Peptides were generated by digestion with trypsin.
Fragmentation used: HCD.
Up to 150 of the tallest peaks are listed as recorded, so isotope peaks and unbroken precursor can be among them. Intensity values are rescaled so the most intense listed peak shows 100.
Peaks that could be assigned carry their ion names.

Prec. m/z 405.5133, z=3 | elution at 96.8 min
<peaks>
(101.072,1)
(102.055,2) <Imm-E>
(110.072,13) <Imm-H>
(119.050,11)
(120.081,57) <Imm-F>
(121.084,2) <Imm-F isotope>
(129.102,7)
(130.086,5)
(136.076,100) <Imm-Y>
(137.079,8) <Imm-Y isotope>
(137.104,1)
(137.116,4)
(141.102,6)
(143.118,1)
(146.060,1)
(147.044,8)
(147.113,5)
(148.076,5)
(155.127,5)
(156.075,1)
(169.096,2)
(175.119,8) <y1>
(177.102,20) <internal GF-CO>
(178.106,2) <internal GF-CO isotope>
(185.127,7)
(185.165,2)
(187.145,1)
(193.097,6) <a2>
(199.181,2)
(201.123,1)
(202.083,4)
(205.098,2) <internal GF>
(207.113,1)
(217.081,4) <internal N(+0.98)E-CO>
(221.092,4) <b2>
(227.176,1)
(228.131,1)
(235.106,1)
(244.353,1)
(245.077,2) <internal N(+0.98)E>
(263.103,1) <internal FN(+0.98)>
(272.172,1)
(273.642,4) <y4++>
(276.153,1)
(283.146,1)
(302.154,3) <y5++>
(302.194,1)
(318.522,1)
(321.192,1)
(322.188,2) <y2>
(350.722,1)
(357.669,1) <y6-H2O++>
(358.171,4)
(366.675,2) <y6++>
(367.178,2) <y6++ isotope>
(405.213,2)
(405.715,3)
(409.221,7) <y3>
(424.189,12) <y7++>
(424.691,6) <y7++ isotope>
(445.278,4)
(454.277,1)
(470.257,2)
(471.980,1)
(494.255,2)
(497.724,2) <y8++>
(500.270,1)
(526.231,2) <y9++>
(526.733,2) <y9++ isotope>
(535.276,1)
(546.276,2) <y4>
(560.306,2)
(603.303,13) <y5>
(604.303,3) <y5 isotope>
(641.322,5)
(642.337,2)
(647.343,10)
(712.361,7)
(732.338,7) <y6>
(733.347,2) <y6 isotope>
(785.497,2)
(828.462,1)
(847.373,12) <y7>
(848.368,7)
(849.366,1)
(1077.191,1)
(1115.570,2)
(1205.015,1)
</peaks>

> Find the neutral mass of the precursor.
1213.518 Da, i.e. (m/z − 1.00728) × 3.

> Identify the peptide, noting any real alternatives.
YGFN(+0.98)EGHSFR
How sure: very strong